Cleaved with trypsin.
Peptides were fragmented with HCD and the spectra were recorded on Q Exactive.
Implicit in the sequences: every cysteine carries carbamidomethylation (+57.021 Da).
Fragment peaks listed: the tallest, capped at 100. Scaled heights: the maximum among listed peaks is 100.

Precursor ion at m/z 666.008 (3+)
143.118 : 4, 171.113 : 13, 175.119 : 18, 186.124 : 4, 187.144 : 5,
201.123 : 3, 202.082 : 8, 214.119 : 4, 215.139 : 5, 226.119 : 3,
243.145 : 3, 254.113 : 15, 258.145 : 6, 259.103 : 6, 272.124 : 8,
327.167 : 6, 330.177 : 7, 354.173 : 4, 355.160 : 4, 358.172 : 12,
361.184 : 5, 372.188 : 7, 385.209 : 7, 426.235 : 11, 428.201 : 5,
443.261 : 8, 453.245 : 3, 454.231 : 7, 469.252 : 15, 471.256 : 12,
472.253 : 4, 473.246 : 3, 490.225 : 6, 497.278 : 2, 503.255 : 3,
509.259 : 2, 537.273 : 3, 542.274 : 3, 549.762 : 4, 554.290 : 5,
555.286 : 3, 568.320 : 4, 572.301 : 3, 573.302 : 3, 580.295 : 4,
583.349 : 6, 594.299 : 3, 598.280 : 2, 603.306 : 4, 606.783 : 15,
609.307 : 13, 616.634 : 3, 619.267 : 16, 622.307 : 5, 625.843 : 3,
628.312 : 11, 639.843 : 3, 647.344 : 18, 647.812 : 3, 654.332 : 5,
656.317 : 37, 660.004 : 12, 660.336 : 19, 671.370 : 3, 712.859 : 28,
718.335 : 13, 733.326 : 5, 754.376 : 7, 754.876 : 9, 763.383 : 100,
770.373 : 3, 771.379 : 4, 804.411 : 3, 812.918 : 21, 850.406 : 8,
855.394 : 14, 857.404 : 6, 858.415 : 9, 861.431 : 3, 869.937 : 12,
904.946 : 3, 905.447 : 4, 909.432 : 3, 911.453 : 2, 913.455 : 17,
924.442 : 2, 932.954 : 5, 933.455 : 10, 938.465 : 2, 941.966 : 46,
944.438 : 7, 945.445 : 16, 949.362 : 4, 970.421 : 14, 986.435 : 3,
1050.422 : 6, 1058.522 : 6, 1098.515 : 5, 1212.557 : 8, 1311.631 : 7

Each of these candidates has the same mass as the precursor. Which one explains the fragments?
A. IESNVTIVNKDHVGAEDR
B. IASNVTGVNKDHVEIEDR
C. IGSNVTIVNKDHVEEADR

Option C. Matched fragment ions of the b and y series: 4 for A, 3 for B and 27 for C.

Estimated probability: 99%
What each peak is: 143.118: a2 | 171.113: b2 | 175.119: y1 | 186.124: int(NV-CO) | 187.144: int(TI-CO) | 201.123: int(VT) | 202.082: int(SN) | 214.119: int(NV) | 215.139: int(TI) | 243.145: int(NK) | 258.145: b3 | 259.103: int(GSN) | 354.173: b4-H2O | 355.160: b4-NH3 | 358.172: int(NKD) | 361.184: y3 | 372.188: b4 | 428.201: y7(2+) | 443.261: a5 | 453.245: b5-H2O | 454.231: b5-NH3 | 471.256: b5 | 490.225: y4 | 549.762: y9(2+) | 554.290: b6-H2O | 572.301: b6 | 580.295: y15(3+) | 606.783: y10(2+) | 609.307: y16(3+) | 619.267: y5 | 628.312: y17(3+) | 639.843: b12(2+) | 656.317: y11(2+) | 660.004: parent-H2O(3+) | 660.336: parent-NH3(3+) | 712.859: y12(2+) | 718.335: y6 | 754.376: y13-H2O(2+) | 754.876: y13-NH3(2+) | 763.383: y13(2+) | 804.411: y14-NH3(2+) | 812.918: y14(2+) | 855.394: y7 | 861.431: y15-NH3(2+) | 869.937: y15(2+) | 904.946: y16-NH3(2+) | 905.447: y16-NH3(2+) 13C | 911.453: b17(2+) | 913.455: y16(2+) | 932.954: y17-H2O(2+) | 933.455: y17-NH3(2+) | 941.966: y17(2+) | 970.421: y8 | 1098.515: y9 | 1212.557: y10 | 1311.631: y11